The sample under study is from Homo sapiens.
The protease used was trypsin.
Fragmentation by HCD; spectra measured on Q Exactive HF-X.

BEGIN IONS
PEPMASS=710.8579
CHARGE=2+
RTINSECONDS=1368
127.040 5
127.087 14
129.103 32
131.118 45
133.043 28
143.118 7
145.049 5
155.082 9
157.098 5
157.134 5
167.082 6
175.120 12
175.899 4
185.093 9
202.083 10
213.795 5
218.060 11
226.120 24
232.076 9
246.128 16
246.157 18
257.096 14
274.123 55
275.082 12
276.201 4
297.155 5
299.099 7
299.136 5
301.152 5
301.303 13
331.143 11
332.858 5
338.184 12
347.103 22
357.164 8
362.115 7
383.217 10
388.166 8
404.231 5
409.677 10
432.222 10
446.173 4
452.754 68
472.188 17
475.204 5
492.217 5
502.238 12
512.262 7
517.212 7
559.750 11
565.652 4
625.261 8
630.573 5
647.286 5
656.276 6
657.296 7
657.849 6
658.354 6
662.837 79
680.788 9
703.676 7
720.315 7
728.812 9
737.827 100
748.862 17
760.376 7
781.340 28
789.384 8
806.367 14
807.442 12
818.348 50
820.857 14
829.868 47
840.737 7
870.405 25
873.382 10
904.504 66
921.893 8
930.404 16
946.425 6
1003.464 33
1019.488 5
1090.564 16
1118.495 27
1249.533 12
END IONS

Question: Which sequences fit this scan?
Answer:
* VAC(+57.02)GEPPVVEHAR (99%)

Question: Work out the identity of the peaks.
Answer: 133.043 is immonium C(cam); 143.118 is a2; 175.120 is y1; 246.157 is y2; 331.143 is b3; 383.217 is y3; 388.166 is b4; 404.231 is y7^2; 452.754 is y8^2; 512.262 is y4; 517.212 is b5; 807.442 is y7; 904.504 is y8; 1090.564 is y10

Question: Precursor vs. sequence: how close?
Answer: From the calculated m/z, 710.8537, an error of +5.9 ppm follows.

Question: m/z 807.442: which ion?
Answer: m/z: 807.442 | Ion: y7 | Description: the last 7 residues (PVVEHAR), charge 1+

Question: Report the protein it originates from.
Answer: Aggrecan core protein (ACAN, P16112), residues 2445 to 2457.